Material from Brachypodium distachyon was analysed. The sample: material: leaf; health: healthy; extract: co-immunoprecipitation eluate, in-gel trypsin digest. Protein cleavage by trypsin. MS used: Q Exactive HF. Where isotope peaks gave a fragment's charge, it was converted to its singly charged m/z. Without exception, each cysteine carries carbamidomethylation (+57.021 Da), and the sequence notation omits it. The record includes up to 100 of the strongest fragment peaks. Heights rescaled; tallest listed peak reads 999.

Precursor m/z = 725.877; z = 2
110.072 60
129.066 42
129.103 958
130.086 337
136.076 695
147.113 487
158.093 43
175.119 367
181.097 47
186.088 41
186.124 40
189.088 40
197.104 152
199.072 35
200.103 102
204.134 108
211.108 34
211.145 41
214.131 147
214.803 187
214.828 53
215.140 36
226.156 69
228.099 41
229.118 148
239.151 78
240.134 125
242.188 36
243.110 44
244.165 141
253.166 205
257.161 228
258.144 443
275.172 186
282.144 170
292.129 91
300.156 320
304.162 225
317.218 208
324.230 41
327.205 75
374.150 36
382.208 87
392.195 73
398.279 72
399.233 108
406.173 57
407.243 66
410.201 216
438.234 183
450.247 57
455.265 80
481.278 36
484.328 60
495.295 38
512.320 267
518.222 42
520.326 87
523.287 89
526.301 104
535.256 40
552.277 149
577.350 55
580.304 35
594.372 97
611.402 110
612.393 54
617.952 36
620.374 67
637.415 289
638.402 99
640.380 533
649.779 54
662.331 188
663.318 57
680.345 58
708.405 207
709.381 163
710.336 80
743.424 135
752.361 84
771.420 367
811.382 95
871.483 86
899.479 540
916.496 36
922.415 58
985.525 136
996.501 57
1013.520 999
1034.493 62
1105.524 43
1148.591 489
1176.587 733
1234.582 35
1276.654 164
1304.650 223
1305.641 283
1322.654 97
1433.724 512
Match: LREIQMQNYQK (secure, 99%)
Matched intensity: 58% | Backbone bonds with an ion: 8 of 10 | Protein: PDZ domain-containing protein (LOC100821847, I1H3B2) | Protein positions: 198-208 | Measured neutral mass: 1449.739 Da
Peaks accounted for: b8 at 1013.520; y1-H2O at 129.103; b9 at 1176.587; imm. Y at 136.076; b7 at 899.479; b5 at 640.380; a9 at 1148.591; y1 at 147.113; y2-NH3 at 258.144; b6 at 771.420; y1-NH3 at 130.086; b4 at 512.320; y2-H2O at 257.161; b10 at 1304.650; b2-NH3 at 253.166; y2 at 275.172; y3 at 438.234; a10 at 1276.654; y4 at 552.277; a8 at 985.525; a6 at 743.424; b3 at 399.233; y6 at 811.382; internal YQ at 292.129; b3-NH3 at 382.208; a7 at 871.483; a4 at 484.328; y5 at 680.345; y7-NH3 at 922.415; b8-NH3 at 996.501; y5-NH3 at 663.318; b7++ at 450.247; internal QNY at 406.173; internal QN at 243.110; y4-NH3 at 535.256; b4-NH3 at 495.295; internal MQN at 374.150